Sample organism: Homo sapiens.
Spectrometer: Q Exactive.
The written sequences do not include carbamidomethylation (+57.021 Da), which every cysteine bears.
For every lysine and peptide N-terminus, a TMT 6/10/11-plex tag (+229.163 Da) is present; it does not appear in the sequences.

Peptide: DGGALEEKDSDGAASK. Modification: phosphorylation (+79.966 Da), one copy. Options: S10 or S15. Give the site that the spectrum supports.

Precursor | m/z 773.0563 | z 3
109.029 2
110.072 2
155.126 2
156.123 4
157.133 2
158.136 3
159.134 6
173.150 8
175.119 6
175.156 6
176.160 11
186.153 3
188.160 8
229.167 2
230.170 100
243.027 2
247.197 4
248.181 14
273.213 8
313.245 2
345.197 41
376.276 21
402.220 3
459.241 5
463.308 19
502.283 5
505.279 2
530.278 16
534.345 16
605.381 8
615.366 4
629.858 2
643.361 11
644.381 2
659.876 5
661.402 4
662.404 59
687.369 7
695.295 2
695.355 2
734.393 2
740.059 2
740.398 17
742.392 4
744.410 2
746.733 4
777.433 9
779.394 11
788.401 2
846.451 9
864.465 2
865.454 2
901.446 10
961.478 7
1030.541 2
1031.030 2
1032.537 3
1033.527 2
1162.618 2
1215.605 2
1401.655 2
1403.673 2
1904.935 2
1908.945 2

The observation of y2 at 463.308, y3 at 534.345 and y5 at 662.404 is consistent with S10 and inconsistent with S15. The modified residue is S10: DGGALEEKDS[Phospho]DGAASK.

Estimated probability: 0.99
Assignments: 230.170 [whole tag] | 345.197 [b1] | 376.276 [y1] | 402.220 [b2] | 459.241 [b3] | 463.308 [y2] | 502.283 [a4] | 530.278 [b4] | 534.345 [y3] | 605.381 [y4] | 615.366 [a5] | 629.858 [b8^2] | 643.361 [b5] | 659.876 [y9-H3PO4^2] | 662.404 [y5] | 687.369 [b9^2] | 740.398 [p-H3PO4^3] | 777.433 [y6] | 779.394 [b11-H3PO4^2] | 846.451 [y7-H3PO4] | 901.446 [b7] | 961.478 [y8-H3PO4]